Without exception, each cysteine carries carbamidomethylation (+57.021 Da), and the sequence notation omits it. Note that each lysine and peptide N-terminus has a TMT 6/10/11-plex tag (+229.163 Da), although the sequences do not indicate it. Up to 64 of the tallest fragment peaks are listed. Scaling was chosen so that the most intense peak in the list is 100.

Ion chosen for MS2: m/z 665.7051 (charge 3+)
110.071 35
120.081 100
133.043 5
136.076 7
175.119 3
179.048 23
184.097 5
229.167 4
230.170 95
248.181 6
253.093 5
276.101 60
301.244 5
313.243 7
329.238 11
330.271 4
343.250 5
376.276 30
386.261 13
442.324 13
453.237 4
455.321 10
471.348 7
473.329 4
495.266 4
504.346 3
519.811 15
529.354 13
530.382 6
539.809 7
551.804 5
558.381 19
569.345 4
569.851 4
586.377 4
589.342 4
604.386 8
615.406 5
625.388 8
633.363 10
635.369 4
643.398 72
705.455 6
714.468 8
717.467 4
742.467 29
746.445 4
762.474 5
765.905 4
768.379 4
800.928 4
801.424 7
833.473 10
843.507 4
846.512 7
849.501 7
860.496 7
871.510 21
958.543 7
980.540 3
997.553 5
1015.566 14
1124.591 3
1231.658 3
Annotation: 120.081: Imm-F, 230.170: cleaved tag, 643.398: b4, 276.101: y2, 742.467: b5, 179.048: y1, 871.510: b6, 558.381: internal-SLK, 1015.566: b8, 529.354: b3, 442.324: b2, 329.238: b1, 455.321: internal-KP, 833.473: y5, 633.363: y3, 714.468: a5, 625.388: b4-H2O, 471.348: internal-LK, 860.496: b12++, 958.543: b7, 705.455: internal-FSLK, 997.553: b8-H2O, 133.043: Imm-C(cam), 615.406: a4, 301.244: a1, 746.445: y4, 768.379: y12-H2O++, 980.540: y6, 1231.658: b10-H2O, 1124.591: y8
Possible identities:
* VLSNVESGFSLKPC (confidence 99%)
Modifications: only the fixed ones; Precursor mass error: +1.1 ppm; Cleavages seen: 13 of 13; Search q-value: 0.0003; Source protein: Plasma kallikrein (KLKB1, P03952); Residues: 181-194; Taxon: Homo sapiens; Neutral mass: 1994.093 Da; Order taken from the database: none

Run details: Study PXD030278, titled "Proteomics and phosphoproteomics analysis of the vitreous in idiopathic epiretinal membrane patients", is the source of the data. The material is from Homo sapiens. Conditions of this sample: material: vitreous humor. Digestion enzyme: trypsin. The fragmentation method was HCD, and the measurements were made on Orbitrap Exploris 480.